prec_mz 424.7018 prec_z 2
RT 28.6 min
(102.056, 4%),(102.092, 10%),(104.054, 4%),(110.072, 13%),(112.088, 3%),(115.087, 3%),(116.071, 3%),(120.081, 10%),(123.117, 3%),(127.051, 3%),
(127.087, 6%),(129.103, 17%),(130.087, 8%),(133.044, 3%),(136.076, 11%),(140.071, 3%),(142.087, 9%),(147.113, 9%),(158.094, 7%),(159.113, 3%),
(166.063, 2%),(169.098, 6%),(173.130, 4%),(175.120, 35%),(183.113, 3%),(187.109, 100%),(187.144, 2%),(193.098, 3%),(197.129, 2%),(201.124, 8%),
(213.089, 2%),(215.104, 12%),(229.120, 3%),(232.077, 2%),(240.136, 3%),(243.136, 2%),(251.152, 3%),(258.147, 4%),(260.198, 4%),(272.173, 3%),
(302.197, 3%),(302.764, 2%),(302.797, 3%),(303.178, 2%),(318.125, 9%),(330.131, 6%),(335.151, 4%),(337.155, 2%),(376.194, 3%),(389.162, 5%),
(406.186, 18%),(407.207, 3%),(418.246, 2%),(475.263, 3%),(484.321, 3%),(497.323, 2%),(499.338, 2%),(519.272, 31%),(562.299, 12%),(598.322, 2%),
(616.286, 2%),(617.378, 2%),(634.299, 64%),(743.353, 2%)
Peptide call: DVDLAC[Carbamidomethyl]R (uncertain); else DVDIAC[Carbamidomethyl]R (uncertain)
The sequence fits with Ile and with Leu.
Annotated peaks, assuming the first:
(102.056, 4%) (none),(102.092, 10%) (none),(104.054, 4%) (none),(110.072, 13%) (none),(112.088, 3%) (immonium R-NH3),(115.087, 3%) (none),(116.071, 3%) (none),(120.081, 10%) (none),(123.117, 3%) (none),(127.051, 3%) (none),
(127.087, 6%) (none),(129.103, 17%) (none),(130.087, 8%) (none),(133.044, 3%) (immonium C(cam)),(136.076, 11%) (none),(140.071, 3%) (none),(142.087, 9%) (none),(147.113, 9%) (none),(158.094, 7%) (y1-NH3),(159.113, 3%) (none),
(166.063, 2%) (none),(169.098, 6%) (none),(173.130, 4%) (none),(175.120, 35%) (y1),(183.113, 3%) (none),(187.109, 100%) (a2),(187.144, 2%) (none),(193.098, 3%) (none),(197.129, 2%) (none),(201.124, 8%) (int DL-CO),
(213.089, 2%) (none),(215.104, 12%) (b2),(229.120, 3%) (int DL),(232.077, 2%) (int AC[Carbamidomethyl]),(240.136, 3%) (none),(243.136, 2%) (none),(251.152, 3%) (none),(258.147, 4%) (none),(260.198, 4%) (none),(272.173, 3%) (none),
(302.197, 3%) (none),(302.764, 2%) (none),(302.797, 3%) (none),(303.178, 2%) (none),(318.125, 9%) (y2-NH3),(330.131, 6%) (b3),(335.151, 4%) (y2),(337.155, 2%) (none),(376.194, 3%) (none),(389.162, 5%) (y3-NH3),
(406.186, 18%) (y3),(407.207, 3%) (none),(418.246, 2%) (none),(475.263, 3%) (none),(484.321, 3%) (none),(497.323, 2%) (none),(499.338, 2%) (none),(519.272, 31%) (y4),(562.299, 12%) (none),(598.322, 2%) (none),
(616.286, 2%) (y5-H2O),(617.378, 2%) (none),(634.299, 64%) (y5),(743.353, 2%) (none)

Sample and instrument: Species listed for the study: Mus musculus and Rattus norvegicus. Digestion enzyme: trypsin. Note that fragmentation was by HCD.